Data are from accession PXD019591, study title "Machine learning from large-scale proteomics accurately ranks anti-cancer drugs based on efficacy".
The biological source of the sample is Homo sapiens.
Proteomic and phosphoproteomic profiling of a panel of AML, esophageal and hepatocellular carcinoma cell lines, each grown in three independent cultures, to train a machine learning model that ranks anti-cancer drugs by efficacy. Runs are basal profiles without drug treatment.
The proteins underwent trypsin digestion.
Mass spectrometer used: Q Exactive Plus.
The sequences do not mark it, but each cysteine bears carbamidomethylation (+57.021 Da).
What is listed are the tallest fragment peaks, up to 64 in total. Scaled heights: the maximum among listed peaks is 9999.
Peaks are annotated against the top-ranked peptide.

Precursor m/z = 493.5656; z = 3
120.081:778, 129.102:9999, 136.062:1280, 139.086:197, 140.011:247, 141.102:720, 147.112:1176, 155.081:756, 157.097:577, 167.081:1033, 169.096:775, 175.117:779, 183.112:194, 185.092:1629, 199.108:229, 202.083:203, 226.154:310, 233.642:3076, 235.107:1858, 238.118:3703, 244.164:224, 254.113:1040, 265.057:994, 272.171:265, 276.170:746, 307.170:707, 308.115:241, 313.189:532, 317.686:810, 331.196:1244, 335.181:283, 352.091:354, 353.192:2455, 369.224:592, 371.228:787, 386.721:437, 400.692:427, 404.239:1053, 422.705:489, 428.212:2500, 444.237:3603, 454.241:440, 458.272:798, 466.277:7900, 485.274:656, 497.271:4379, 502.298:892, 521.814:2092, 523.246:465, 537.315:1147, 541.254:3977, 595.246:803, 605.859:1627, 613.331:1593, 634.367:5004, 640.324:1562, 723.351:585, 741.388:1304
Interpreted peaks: 129.102 = y1-H2O+ | 147.112 = y1+ | 307.170 = b6++ | 353.192 = y3-H3PO4+ | 371.228 = b3+ | 485.274 = b5+ | 541.254 = y5-H3PO4+ | 613.331 = b6+ | 640.324 = y6-H3PO4+ | 741.388 = b7+
Potential peptides:
1. KLEGGQQVGMHS(+79.97)K (prob. 99%)
Theoretical neutral mass: 1477.6749 Da
Intensity explained: 29%
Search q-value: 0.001
Source protein: Serine/threonine-protein kinase Nek9 (NEK9, Q8TD19)
Organism: Homo sapiens
Neutral mass: 1477.675 Da